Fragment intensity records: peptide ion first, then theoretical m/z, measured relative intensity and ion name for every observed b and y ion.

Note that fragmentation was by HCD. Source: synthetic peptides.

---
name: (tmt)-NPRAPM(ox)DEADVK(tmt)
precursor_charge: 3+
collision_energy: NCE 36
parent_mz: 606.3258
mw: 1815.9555
data:
  - [299.187, 27, "b3++"]
  - [334.706, 12, "b4++"]
  - [344.213, 41, "b1+"]
  - [376.276, 49, "y1+"]
  - [383.232, 1, "b5++"]
  - [456.750, 3, "b6++"]
  - [475.344, 100, "y2+"]
  - [514.263, 49, "b7++"]
  - [575.287, 8, "y8++"]
  - [578.785, 12, "b8++"]
  - [590.371, 39, "y3+"]
  - [597.367, 4, "b3+"]
  - [610.805, 1, "y9++"]
  - [614.303, 4, "b9++"]
  - [661.408, 46, "y4+"]
  - [668.404, 3, "b4+"]
  - [671.817, 36, "b10++"]
  - [688.856, 1, "y10++"]
  - [721.351, 5, "b11++"]
  - [737.382, 16, "y11++"]
  - [790.451, 86, "y5+"]
  - [905.478, 18, "y6+"]
  - [1027.519, 3, "b7+"]
  - [1052.513, 1, "y7+"]
  - [1149.566, 4, "y8+"]
  - [1220.603, 3, "y9+"]
  - [1342.626, 4, "b10+"]
  - [1441.694, 4, "b11+"]

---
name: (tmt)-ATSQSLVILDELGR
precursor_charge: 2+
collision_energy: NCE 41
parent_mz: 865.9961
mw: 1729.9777
data:
  - [175.119, 51, "y1+"]
  - [232.140, 14, "y2+"]
  - [301.207, 51, "b1+"]
  - [345.224, 47, "y3+"]
  - [402.255, 26, "b2+"]
  - [474.267, 100, "y4+"]
  - [489.287, 17, "b3+"]
  - [589.294, 6, "y5+"]
  - [617.346, 24, "b4+"]
  - [702.378, 8, "y6+"]
  - [704.378, 44, "b5+"]
  - [815.462, 8, "y7+"]
  - [817.462, 38, "b6+"]
  - [914.531, 6, "y8+"]
  - [916.530, 29, "b7+"]
  - [1027.615, 4, "y9+"]
  - [1029.614, 7, "b8+"]
  - [1114.647, 6, "y10+"]
  - [1242.705, 2, "y11+"]
  - [1257.725, 3, "b10+"]
  - [1329.737, 5, "y12+"]
  - [1386.768, 2, "b11+"]
  - [1430.785, 5, "y13+"]
  - [1556.873, 3, "b13+"]

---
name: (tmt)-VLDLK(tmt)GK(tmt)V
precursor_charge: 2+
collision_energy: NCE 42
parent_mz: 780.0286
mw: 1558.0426
data:
  - [329.239, 68, "b1+"]
  - [442.323, 22, "b2+"]
  - [445.315, 4, "y4++"]
  - [475.344, 10, "y2+"]
  - [501.857, 33, "y5++"]
  - [532.366, 34, "y3+"]
  - [557.350, 100, "b3+"]
  - [559.371, 5, "y6++"]
  - [615.913, 8, "y7++"]
  - [670.434, 16, "b4+"]
  - [721.489, 4, "b7++"]
  - [889.624, 15, "y4+"]
  - [1002.708, 24, "y5+"]
  - [1027.692, 11, "b5+"]
  - [1084.713, 4, "b6+"]
  - [1117.734, 12, "y6+"]
  - [1230.819, 17, "y7+"]

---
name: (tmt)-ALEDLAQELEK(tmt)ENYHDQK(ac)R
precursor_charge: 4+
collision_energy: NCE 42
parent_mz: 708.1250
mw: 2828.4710
data:
  - [175.119, 12, "y1+"]
  - [301.207, 11, "b1+"]
  - [345.224, 1, "y2+"]
  - [363.188, 5, "y5++"]
  - [414.291, 13, "b2+"]
  - [444.720, 1, "y6++"]
  - [473.283, 21, "y3+"]
  - [543.334, 14, "b3+"]
  - [588.310, 12, "y4+"]
  - [658.361, 100, "b4+"]
  - [725.369, 9, "y5+"]
  - [744.891, 6, "y9++"]
  - [771.445, 26, "b5+"]
  - [809.413, 5, "y10++"]
  - [842.482, 15, "b6+"]
  - [865.955, 7, "y11++"]
  - [888.432, 4, "y6+"]
  - [930.476, 5, "y12++"]
  - [970.541, 3, "b7+"]
  - [971.530, 4, "b13++"]
  - [994.505, 2, "y13++"]
  - [1002.475, 4, "y7+"]
  - [1030.024, 1, "y14++"]
  - [1099.583, 2, "b8+"]
  - [1131.518, 2, "y8+"]

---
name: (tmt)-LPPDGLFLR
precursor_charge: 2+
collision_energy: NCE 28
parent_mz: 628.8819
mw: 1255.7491
data:
  - [175.119, 9, "y1+"]
  - [288.203, 1, "y2+"]
  - [343.254, 100, "b1+"]
  - [440.307, 3, "b2+"]
  - [457.758, 23, "y8++"]
  - [605.377, 52, "y5+"]
  - [652.387, 41, "b4+"]
  - [709.408, 3, "b5+"]
  - [720.404, 4, "y6+"]
  - [817.457, 4, "y7+"]
  - [822.492, 6, "b6+"]
  - [914.509, 72, "y8+"]
  - [969.561, 4, "b7+"]
  - [1082.645, 5, "b8+"]

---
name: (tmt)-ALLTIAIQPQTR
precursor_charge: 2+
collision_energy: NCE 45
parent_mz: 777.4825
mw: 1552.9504
data:
  - [175.119, 33, "y1+"]
  - [276.167, 9, "y2+"]
  - [301.207, 100, "b1+"]
  - [414.291, 67, "b2+"]
  - [501.278, 30, "y4+"]
  - [527.375, 30, "b3+"]
  - [628.423, 57, "b4+"]
  - [741.507, 23, "b5+"]
  - [812.544, 21, "b6+"]
  - [813.458, 7, "y7+"]
  - [926.542, 8, "y8+"]
  - [1027.589, 11, "y9+"]
  - [1140.674, 9, "y10+"]